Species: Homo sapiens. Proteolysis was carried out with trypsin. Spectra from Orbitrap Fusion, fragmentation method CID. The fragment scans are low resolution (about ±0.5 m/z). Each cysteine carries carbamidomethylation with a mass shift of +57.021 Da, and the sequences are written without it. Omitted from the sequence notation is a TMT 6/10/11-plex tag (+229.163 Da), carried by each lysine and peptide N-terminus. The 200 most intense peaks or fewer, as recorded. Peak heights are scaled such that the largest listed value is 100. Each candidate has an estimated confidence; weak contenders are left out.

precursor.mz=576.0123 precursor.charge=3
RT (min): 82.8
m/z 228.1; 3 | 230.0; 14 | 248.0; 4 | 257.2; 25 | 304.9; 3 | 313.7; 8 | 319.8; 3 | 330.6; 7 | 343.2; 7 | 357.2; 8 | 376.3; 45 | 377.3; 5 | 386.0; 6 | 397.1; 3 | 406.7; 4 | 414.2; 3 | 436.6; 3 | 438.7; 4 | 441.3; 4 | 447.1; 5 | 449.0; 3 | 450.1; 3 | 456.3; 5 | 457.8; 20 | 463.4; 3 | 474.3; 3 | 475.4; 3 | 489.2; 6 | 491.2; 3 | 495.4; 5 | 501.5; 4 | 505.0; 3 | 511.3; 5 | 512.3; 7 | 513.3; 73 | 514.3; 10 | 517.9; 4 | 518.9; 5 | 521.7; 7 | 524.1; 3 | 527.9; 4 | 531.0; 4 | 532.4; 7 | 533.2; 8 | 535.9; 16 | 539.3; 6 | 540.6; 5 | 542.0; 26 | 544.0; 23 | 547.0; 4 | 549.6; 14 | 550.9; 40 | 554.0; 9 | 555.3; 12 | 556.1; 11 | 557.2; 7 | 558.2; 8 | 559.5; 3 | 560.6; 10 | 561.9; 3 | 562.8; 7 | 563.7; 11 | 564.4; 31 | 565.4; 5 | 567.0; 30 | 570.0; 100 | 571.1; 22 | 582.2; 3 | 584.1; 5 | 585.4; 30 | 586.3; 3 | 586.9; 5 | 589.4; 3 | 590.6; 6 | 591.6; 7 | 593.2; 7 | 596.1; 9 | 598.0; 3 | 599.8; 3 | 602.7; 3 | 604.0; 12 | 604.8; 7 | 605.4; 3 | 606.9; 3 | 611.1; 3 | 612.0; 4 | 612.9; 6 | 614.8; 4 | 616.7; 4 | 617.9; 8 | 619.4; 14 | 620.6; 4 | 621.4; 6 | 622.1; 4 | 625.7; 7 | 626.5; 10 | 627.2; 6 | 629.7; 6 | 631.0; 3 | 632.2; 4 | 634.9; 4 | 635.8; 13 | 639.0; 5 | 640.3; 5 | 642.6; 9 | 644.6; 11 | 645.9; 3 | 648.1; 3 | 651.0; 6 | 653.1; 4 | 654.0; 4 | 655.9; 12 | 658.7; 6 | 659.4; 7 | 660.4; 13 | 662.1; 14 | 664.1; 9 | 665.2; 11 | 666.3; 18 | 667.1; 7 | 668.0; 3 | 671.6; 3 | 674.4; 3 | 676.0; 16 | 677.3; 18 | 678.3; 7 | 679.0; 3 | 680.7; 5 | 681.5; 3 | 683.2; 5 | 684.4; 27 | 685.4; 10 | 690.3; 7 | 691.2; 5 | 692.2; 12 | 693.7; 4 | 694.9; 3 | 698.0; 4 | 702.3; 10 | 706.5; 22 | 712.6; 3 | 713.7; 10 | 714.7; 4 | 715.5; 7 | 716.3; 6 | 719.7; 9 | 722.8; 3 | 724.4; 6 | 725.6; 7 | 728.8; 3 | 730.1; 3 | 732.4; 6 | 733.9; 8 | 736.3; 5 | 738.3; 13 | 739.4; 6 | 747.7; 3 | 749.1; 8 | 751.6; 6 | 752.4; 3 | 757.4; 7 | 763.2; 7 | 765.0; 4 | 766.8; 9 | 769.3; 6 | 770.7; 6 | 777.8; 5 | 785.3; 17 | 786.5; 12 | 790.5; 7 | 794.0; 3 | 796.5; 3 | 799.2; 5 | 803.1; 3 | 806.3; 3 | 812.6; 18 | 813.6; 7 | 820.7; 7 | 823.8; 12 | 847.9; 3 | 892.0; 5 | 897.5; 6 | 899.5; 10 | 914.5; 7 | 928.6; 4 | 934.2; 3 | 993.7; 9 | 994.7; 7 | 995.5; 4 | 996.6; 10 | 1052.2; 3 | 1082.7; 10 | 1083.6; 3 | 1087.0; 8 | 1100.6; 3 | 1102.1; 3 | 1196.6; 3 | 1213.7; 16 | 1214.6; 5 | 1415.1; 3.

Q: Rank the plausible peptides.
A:
1. LIEVQSNSLHK	confident, 99%

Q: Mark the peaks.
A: 257.2 is y2++, 343.2 is b1, 376.3 is y1, 377.3 is y1 M+1, 456.3 is b2, 457.8 is y6++, 513.3 is y2, 514.3 is y2 M+1, 542.0 is b8-H2O++, 550.9 is b8++, 570.0 is parent-H2O+++, 585.4 is b3, 586.3 is b3 M+1, 626.5 is y3, 635.8 is y9++, 676.0 is b10++, 684.4 is b4, 685.4 is b4 M+1, 692.2 is y10++, 812.6 is b5, 813.6 is b5 M+1, 899.5 is b6, 914.5 is y6, 996.6 is b7-NH3, 1100.6 is b8, 1213.7 is b9, 1214.6 is b9 M+1